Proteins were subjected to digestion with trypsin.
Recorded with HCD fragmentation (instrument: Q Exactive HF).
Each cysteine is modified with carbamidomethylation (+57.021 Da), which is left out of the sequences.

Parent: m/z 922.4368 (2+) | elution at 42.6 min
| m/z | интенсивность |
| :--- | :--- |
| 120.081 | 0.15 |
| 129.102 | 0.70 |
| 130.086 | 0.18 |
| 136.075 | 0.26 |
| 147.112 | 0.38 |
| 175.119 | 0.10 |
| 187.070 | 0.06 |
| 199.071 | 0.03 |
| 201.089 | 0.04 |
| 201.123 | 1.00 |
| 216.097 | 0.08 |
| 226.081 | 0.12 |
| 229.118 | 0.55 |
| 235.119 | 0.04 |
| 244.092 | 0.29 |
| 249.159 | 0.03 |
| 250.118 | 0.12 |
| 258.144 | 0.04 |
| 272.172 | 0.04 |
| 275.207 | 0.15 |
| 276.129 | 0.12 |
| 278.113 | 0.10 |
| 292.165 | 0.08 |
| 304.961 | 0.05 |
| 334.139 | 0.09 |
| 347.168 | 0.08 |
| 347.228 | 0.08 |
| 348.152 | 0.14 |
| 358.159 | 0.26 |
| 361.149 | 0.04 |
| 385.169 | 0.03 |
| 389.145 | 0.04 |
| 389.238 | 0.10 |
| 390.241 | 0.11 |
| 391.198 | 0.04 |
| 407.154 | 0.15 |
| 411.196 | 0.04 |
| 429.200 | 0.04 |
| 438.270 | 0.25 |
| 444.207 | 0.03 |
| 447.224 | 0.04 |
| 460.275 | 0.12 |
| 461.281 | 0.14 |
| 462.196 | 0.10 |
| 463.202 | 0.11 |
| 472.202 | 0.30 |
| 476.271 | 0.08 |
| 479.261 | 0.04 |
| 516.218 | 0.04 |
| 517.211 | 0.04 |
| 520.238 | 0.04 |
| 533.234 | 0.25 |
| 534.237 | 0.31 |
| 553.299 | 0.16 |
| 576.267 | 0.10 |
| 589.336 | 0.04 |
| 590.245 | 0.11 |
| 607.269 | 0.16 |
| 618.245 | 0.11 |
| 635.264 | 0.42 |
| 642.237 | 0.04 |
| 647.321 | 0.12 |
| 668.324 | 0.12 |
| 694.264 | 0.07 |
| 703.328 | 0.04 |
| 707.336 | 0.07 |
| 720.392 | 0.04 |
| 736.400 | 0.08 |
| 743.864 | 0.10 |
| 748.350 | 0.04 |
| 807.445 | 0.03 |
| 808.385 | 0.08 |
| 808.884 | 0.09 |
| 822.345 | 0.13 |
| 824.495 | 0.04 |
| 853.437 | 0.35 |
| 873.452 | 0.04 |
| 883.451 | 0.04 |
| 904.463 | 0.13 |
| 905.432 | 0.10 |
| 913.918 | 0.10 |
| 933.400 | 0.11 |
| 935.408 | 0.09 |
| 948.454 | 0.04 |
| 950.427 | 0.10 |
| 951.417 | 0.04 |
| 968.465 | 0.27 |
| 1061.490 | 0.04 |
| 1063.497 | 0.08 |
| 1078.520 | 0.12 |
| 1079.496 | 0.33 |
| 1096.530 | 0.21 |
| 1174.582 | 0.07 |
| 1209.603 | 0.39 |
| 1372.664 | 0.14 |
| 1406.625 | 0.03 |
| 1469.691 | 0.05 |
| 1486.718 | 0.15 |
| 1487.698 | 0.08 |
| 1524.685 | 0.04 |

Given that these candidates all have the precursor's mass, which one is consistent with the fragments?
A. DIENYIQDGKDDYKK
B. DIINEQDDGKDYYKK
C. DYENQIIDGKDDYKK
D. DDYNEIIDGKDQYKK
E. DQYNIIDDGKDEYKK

Answer: A
Ion matches (b and y): 19 for A, 6 for B, 8 for C, 4 for D and 6 for E.

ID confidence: 99%
Annotated peaks: {"129.102": "y1-H2O", "130.086": "y1-NH3", "136.075": "Y immonium", "147.112": "y1", "201.123": "a2", "216.097": "int(EN-CO)", "226.081": "int(EN-H2O)", "229.118": "b2", "244.092": "int(EN)", "250.118": "int(NY-CO)", "275.207": "y2", "278.113": "int(NY)", "292.165": "int(YK)", "358.159": "b3", "389.145": "int(ENY-H2O)", "391.198": "int(NYI)", "407.154": "int(ENY)", "438.270": "y3", "444.207": "a4", "472.202": "b4", "520.238": "int(IENY)", "553.299": "y4", "607.269": "a5", "618.245": "b5-NH3", "635.264": "b5", "668.324": "y5", "743.864": "y12^2+", "748.350": "b6", "808.385": "y13^2+", "808.884": "y13^2+ 13C", "853.437": "y7", "913.918": "parent-NH3^2+", "968.465": "y8", "1078.520": "y9-H2O", "1079.496": "y9-NH3", "1096.530": "y9", "1209.603": "y10", "1372.664": "y11", "1406.625": "b12", "1469.691": "y12-NH3", "1486.718": "y12"}